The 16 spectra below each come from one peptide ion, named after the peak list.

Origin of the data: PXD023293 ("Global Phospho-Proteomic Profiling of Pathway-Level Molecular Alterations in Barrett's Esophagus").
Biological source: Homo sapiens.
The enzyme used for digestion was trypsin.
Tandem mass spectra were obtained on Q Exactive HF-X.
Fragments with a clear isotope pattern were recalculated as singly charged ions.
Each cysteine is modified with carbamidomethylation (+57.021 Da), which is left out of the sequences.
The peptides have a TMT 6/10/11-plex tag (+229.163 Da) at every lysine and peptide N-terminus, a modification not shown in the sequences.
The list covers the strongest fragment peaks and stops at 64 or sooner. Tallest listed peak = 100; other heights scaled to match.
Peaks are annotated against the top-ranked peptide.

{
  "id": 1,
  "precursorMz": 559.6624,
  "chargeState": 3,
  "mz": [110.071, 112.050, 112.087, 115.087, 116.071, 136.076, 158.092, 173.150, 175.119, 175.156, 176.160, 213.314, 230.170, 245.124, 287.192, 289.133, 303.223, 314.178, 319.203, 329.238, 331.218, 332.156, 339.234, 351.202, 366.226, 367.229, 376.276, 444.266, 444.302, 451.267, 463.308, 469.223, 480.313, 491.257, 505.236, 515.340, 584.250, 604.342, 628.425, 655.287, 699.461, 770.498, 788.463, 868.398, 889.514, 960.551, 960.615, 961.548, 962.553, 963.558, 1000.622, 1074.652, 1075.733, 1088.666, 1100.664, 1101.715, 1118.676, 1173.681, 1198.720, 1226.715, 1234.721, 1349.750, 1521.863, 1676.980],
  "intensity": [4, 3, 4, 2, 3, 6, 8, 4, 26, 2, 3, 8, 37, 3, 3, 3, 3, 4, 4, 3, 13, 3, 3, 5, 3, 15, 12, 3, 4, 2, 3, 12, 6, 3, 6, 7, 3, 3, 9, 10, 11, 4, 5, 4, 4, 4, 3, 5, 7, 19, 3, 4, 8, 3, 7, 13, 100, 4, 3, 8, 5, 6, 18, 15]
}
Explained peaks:
112.087  immonium R-NH3
136.076  immonium Y
158.092  y1-NH3
175.119  y1
230.170  intact tag
329.238  b1
444.266  b2
451.267  y3
1000.622  b5
1198.720  a7
1226.715  b7
1676.980  precursor
Likeliest peptide: VDQKAPEYIR
Posterior probability: 90%
Species: Homo sapiens

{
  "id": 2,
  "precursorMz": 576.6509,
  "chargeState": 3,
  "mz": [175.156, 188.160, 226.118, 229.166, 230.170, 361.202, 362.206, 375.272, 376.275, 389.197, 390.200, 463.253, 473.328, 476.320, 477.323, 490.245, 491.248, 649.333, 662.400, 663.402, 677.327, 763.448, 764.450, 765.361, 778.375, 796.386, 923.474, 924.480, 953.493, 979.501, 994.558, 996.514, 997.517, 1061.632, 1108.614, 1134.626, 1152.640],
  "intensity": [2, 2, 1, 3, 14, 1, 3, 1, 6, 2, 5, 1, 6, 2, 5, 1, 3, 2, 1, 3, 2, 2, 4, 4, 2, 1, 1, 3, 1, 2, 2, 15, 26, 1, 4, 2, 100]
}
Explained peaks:
230.170  intact tag
376.275  y1
473.328  y2
765.361  b4
Likeliest peptide: YQEDPPAPQPK
Posterior probability: 90%
Species: Homo sapiens

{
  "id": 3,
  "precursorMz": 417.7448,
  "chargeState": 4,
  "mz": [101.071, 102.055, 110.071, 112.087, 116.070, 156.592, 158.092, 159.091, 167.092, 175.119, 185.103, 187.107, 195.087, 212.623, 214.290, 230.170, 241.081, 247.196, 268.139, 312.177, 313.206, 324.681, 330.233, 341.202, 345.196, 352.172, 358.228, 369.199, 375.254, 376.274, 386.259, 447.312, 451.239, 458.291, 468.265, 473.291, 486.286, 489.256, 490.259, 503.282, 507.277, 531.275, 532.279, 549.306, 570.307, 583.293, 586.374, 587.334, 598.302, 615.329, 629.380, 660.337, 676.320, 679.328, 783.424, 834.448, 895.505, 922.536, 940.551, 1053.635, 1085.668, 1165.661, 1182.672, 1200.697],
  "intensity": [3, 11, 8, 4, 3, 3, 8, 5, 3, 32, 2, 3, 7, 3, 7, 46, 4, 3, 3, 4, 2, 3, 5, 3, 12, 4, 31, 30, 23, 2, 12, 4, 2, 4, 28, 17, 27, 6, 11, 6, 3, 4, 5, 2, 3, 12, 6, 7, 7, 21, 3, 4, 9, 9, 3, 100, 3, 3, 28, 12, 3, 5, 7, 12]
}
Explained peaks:
101.071  immonium Q
102.055  immonium E
110.071  immonium H
112.087  immonium R-NH3
156.592  y2²⁺
158.092  y1-NH3
167.092  int(GH-CO)
175.119  y1
185.103  y3²⁺
195.087  int(GH)
230.170  intact tag
312.177  y2
330.233  a1
352.172  y3-NH3
358.228  b1
369.199  y3
451.239  y4-NH3
458.291  a2
468.265  y4
473.291  int(KD)
486.286  b2
583.293  y5
586.374  int(LKD)
587.334  a3
598.302  b3-NH3
615.329  b3
629.380  int(KDVG)
922.536  y6-H2O
940.551  y6
1053.635  y7
1085.668  b5
1182.672  y8
1200.697  b6
Likeliest peptide: QQELKDVGHR
Posterior probability: 99%
Species: Homo sapiens

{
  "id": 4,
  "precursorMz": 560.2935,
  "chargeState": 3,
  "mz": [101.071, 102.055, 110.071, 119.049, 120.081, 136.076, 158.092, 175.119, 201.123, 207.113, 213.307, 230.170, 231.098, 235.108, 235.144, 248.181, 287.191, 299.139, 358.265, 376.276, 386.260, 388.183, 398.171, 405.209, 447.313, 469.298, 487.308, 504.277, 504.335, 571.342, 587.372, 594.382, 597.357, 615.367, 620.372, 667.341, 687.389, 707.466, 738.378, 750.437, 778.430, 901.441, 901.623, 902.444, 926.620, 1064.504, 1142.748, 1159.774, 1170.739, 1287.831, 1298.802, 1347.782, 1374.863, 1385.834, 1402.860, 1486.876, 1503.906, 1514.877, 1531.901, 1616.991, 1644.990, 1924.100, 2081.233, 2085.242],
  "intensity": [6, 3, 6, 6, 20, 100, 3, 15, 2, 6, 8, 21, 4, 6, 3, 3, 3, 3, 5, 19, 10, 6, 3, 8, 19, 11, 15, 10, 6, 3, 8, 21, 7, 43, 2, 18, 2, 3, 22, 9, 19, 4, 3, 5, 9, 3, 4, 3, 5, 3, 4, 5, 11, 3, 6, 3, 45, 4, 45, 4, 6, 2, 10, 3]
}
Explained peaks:
101.071  immonium Q
102.055  immonium E
136.076  immonium Y
158.092  y1-NH3
175.119  y1
201.123  int(VT)
207.113  int(YA-CO)
230.170  intact tag
231.098  int(TE)
235.108  int(YA)
287.191  b1
358.265  a2
386.260  b2
388.183  y3-NH3
398.171  int(YYA)
405.209  y3
469.298  b3-H2O
487.308  b3
504.277  y4
587.372  a4
597.357  b4-H2O
615.367  b4
667.341  y5
738.378  y6
750.437  a5
778.430  b5
901.441  y7
1064.504  y8
Likeliest peptide: GVTQYYAYVTER
Posterior probability: 99%
Species: Homo sapiens

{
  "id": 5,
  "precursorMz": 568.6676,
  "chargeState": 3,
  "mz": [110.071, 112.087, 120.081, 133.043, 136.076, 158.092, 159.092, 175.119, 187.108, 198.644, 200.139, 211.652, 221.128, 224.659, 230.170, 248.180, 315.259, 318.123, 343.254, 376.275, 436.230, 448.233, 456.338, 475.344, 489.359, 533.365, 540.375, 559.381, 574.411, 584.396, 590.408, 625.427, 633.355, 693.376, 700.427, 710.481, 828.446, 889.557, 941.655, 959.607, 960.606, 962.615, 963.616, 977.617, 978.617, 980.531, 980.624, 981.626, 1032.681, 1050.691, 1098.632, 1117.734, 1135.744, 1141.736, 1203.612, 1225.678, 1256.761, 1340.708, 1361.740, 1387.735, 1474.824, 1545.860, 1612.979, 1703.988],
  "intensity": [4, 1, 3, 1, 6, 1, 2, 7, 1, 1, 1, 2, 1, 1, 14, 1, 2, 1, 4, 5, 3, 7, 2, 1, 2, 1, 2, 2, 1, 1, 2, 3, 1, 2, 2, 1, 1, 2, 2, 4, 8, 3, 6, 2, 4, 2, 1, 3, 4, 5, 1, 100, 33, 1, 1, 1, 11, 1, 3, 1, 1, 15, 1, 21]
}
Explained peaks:
112.087  immonium R-NH3
133.043  immonium C(cam)
158.092  y1-NH3
175.119  y1
230.170  intact tag
315.259  a1
318.123  y2-NH3
343.254  b1
448.233  y3
456.338  b2
584.396  b3
941.655  b4
1141.736  b6
1256.761  b7
1361.740  y9
1703.988  precursor
Likeliest peptide: ILQKAEDLCR
Posterior probability: 90%
Species: Homo sapiens

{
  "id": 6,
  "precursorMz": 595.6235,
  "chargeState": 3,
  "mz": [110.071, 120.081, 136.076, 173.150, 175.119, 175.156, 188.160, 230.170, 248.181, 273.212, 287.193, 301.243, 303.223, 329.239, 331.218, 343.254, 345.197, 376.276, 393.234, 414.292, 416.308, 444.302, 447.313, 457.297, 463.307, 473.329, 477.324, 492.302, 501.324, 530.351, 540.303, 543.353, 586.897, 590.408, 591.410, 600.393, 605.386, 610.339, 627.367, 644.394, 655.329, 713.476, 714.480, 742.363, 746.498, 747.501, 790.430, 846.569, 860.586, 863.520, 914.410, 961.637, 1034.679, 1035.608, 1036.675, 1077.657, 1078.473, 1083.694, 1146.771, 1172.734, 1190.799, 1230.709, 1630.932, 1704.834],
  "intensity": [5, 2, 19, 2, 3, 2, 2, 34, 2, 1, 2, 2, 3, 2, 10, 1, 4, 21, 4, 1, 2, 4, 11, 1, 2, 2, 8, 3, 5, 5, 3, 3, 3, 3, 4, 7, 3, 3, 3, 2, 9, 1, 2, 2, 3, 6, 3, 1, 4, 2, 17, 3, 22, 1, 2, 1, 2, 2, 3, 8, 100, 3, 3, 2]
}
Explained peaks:
120.081  immonium F
136.076  immonium Y
230.170  intact tag
376.276  y1
393.234  b1
447.313  y2
530.351  y3-CH4SO
540.303  b2
644.394  y4-CH4SO
655.329  b3
742.363  b4
914.410  b6
Likeliest peptide: YFDSGDYNM[+15.9949]AK
Posterior probability: 99%

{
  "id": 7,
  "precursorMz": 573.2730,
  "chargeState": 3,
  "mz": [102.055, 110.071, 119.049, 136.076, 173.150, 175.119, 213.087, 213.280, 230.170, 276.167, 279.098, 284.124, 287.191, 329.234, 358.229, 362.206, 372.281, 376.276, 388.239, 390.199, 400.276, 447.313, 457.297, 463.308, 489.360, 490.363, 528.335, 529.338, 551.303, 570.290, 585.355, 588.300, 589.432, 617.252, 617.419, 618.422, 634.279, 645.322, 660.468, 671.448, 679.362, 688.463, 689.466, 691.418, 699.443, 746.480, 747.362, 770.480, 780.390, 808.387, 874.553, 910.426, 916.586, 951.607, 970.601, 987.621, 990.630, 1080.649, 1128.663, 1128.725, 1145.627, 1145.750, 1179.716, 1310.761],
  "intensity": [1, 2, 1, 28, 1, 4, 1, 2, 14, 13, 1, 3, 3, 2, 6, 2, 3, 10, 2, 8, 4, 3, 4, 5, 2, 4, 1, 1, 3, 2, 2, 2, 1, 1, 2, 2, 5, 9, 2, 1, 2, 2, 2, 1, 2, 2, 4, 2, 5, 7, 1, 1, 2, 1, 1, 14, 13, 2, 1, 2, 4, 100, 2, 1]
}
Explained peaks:
102.055  immonium E
136.076  immonium Y
175.119  y1
230.170  intact tag
276.167  y2
362.206  a1
390.199  b1
570.290  b3-H2O
588.300  b3
617.252  y5-NH3
634.279  y5
645.322  b4
747.362  y6
780.390  a5
808.387  b5
910.426  y7
Likeliest peptide: CPTGYYLNEDTR
Posterior probability: 99%
Species: Homo sapiens

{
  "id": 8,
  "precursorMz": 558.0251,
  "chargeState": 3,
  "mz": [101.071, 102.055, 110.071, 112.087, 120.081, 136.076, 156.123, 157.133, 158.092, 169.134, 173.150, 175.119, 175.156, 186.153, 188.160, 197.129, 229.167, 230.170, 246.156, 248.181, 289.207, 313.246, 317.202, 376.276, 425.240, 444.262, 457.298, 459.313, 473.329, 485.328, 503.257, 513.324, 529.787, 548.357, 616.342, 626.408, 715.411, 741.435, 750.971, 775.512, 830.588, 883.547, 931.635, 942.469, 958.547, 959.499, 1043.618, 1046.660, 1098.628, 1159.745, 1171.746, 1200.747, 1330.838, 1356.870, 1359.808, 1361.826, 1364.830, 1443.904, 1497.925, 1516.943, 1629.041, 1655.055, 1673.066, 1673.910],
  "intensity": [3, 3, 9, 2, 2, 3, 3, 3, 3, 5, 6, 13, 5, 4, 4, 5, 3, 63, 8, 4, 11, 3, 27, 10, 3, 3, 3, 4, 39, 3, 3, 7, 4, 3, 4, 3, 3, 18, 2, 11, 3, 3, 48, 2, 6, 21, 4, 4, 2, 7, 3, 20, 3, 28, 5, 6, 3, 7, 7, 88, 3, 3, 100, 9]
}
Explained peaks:
230.170  intact tag
289.207  a1
317.202  b1
376.276  y1
425.240  int(PVLD)
473.329  y2
485.328  a3
513.324  b3
626.408  b4
741.435  b5
830.588  y3
883.547  int(PVLDTK)
931.635  y4
1046.660  y5
1159.745  y6
Likeliest peptide: SPVLDTKPK
Posterior probability: 99%
Species: Homo sapiens

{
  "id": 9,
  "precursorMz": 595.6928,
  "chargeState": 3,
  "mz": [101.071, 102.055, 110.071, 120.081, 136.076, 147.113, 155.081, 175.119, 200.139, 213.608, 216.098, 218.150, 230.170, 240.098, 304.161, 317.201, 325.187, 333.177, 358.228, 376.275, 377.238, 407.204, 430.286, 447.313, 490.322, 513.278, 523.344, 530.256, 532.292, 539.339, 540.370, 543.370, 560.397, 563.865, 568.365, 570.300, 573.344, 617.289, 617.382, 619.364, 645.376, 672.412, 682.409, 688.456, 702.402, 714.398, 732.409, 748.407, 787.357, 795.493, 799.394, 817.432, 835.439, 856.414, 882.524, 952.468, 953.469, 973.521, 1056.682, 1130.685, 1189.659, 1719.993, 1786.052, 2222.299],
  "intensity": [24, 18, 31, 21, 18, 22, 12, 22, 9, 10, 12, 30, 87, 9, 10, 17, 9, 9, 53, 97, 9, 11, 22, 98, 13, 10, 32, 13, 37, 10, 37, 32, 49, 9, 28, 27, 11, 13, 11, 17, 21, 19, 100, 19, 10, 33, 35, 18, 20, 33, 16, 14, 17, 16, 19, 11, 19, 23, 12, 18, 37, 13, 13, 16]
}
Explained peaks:
101.071  immonium Q
230.170  intact tag
325.187  int(PIN)
358.228  b1
376.275  y1
430.286  y2-NH3
447.313  y2
540.370  a3
543.370  y3-NH3
560.397  y3
568.365  b3
682.409  b4
688.456  y4
795.493  b5
882.524  b6
Likeliest peptide: QPINISSQQLAK
Posterior probability: 99%
Species: Homo sapiens

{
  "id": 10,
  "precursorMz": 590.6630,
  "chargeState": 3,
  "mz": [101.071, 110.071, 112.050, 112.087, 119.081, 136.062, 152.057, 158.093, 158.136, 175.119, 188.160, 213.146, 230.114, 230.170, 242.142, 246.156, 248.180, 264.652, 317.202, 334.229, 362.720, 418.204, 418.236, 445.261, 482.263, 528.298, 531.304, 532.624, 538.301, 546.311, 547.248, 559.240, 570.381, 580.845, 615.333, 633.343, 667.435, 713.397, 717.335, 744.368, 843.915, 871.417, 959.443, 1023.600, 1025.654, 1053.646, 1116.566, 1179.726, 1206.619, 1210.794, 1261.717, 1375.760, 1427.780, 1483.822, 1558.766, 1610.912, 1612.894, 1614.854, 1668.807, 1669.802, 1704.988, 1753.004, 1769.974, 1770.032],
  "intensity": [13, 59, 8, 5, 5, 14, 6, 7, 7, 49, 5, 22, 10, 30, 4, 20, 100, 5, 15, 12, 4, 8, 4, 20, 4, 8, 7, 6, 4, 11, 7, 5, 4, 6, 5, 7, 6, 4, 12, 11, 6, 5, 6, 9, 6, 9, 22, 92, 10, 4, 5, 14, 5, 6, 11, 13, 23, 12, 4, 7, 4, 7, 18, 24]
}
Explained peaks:
110.071  immonium H
112.087  immonium R-NH3
158.093  y1-NH3
175.119  y1
230.170  intact tag
317.202  a1
713.397  y10²⁺
717.335  y6
1025.654  a5
1053.646  b5
1261.717  b7-H2O
1769.974  precursor
Likeliest peptide: DLKTHPEVCGR
Posterior probability: 90%
Species: Homo sapiens

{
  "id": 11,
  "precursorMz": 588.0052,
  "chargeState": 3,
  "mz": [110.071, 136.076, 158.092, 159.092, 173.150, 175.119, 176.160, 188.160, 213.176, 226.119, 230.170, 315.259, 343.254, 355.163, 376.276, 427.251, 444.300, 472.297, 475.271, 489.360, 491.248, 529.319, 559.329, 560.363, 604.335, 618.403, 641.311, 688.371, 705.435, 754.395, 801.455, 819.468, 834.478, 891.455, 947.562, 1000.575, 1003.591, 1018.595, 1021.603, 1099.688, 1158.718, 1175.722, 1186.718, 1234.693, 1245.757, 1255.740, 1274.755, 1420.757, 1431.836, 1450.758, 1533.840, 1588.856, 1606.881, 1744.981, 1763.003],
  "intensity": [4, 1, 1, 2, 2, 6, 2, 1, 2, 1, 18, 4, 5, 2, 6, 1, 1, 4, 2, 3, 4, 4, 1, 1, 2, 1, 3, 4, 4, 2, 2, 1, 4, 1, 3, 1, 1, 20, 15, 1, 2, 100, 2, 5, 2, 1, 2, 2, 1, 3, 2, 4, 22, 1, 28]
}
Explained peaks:
158.092  y1-NH3
159.092  immonium W
175.119  y1
230.170  intact tag
315.259  a1
343.254  b1
529.319  b3
1099.688  b6
1158.718  a7
1186.718  b7
1255.740  b8-H2O
Likeliest peptide: LADKVNSSWQR
Posterior probability: 90%
Species: Homo sapiens

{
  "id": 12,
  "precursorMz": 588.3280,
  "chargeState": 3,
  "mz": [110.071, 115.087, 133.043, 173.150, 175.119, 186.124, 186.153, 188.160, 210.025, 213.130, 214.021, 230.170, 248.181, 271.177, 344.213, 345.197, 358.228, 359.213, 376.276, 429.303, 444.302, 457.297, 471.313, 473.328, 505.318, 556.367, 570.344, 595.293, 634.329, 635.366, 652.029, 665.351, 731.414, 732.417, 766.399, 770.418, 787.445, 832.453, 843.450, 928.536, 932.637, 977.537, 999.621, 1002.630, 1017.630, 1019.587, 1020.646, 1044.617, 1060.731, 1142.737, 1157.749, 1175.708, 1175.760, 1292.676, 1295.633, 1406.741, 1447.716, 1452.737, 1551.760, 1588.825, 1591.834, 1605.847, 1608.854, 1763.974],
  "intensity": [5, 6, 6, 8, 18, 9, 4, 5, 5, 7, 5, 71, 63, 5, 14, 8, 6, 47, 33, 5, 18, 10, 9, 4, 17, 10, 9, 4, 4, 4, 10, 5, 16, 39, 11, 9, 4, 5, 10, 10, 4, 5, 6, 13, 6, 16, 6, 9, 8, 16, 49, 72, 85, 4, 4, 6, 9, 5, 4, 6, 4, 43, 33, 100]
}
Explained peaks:
133.043  immonium C(cam)
230.170  intact tag
358.228  b1
376.276  y1
471.313  b2
505.318  y2
665.351  y3
766.399  y4
770.418  b4-NH3
787.445  b4
1292.676  y8
Likeliest peptide: QLCRPLTCEK
Posterior probability: 90%
Species: Homo sapiens

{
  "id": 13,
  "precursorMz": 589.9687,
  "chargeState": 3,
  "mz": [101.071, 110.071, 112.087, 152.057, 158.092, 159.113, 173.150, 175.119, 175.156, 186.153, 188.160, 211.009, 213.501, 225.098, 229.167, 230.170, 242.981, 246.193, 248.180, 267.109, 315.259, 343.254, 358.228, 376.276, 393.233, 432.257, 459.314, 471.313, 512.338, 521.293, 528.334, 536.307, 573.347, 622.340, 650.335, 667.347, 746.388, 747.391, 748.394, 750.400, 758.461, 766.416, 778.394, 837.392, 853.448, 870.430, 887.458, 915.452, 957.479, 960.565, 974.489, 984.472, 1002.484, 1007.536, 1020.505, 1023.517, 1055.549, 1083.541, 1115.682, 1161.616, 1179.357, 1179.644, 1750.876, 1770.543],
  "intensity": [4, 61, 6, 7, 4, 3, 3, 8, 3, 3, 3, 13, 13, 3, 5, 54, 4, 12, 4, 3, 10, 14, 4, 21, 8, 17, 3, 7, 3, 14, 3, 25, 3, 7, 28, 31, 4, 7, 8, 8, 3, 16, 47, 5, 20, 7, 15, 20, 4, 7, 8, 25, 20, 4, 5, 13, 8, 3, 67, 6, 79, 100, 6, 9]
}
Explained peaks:
101.071  immonium Q
110.071  immonium H
230.170  intact tag
376.276  y1
393.233  b1
521.293  b2
536.307  y2
622.340  a3
650.335  b3
667.347  y3
750.400  a4
766.416  y4
778.394  b4
853.448  y5
887.458  a5
915.452  b5
974.489  a6
984.472  b6-H2O
1002.484  b6
1083.541  b7-H2O
Likeliest peptide: YQEQHSVMCK
Posterior probability: 99%
Species: Homo sapiens

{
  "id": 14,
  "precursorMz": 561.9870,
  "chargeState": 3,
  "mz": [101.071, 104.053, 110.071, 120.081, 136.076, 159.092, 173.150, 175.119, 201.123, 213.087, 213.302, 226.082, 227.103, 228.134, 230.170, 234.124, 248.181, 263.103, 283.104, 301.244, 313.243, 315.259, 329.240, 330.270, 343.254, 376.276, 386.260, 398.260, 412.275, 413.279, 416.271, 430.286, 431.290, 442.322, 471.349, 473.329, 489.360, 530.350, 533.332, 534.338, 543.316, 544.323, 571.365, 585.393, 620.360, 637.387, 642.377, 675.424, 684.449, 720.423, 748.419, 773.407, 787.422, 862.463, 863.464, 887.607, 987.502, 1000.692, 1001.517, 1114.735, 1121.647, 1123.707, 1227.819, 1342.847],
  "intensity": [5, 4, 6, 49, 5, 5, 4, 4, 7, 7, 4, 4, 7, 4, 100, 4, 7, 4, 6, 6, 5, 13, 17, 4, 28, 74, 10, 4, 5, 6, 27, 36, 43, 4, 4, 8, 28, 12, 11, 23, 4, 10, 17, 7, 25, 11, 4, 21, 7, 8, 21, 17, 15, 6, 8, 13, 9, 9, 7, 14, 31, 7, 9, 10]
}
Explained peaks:
101.071  immonium Q
120.081  immonium F
230.170  intact tag
301.244  a1
329.240  b1
376.276  y1
398.260  b2-H2O
416.271  b2
471.349  y2-H2O
489.360  y2
620.360  b4
675.424  y4
720.423  a5
748.419  b5
862.463  b6
Likeliest peptide: VSFGQNFDALK
Posterior probability: 99%
Species: Homo sapiens

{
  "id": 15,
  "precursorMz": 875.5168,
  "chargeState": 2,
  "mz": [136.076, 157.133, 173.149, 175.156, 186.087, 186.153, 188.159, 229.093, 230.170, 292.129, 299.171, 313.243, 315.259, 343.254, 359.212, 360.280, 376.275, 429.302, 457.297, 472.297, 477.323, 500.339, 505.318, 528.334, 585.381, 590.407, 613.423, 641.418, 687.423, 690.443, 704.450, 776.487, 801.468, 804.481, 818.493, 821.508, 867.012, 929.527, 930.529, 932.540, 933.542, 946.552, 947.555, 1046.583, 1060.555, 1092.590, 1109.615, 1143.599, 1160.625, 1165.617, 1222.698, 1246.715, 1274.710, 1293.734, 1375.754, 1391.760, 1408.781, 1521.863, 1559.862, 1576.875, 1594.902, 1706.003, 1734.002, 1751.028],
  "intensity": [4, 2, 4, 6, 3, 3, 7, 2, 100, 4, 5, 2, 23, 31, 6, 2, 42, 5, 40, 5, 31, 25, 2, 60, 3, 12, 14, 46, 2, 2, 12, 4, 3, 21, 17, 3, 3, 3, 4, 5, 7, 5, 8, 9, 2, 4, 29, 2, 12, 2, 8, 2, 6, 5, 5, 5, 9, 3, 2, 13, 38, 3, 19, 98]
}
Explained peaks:
136.076  immonium Y
186.087  int(NA)
229.093  int(NN)
230.170  intact tag
292.129  int(YQ)
299.171  int(NAI)
315.259  a1
343.254  b1
376.275  y1
429.302  a2
457.297  b2
477.323  y2
500.339  a3
528.334  b3
590.407  y3
613.423  a4
641.418  b4
687.423  y4-NH3
704.450  y4
776.487  a5
801.468  y5-NH3
804.481  b5
818.493  y5
929.527  y6-NH3
932.540  b6
946.552  y6
1046.583  b7
1092.590  y7-NH3
1109.615  y7
1143.599  b8-NH3
1160.625  b8
1222.698  y8
1293.734  y9
Likeliest peptide: LNAIYQNNLTK
Posterior probability: 99%
Species: Homo sapiens

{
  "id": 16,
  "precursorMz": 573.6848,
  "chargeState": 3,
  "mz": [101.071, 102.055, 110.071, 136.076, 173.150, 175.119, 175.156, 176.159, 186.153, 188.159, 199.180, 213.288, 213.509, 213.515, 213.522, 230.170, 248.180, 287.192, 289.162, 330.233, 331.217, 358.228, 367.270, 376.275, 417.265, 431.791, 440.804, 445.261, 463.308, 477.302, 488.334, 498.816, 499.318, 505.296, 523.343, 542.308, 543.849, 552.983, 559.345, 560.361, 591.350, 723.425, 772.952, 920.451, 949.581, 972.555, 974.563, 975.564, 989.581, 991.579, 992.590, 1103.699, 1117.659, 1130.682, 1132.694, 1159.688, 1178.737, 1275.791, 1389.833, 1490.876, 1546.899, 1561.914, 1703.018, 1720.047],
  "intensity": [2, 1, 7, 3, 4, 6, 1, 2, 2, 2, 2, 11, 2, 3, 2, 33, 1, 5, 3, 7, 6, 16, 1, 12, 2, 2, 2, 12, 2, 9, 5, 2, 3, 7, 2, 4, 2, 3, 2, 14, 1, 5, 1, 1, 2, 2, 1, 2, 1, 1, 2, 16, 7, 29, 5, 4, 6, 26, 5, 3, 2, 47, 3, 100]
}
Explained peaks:
136.076  immonium Y
230.170  intact tag
331.217  b1
376.275  y1
417.265  a2
445.261  b2
463.308  y2
498.816  b5²⁺
499.318  b5²⁺+i
542.308  b3
560.361  y3
723.425  y4
1159.688  b6
Likeliest peptide: TNPPKYPSK
Posterior probability: 90%
Species: Homo sapiens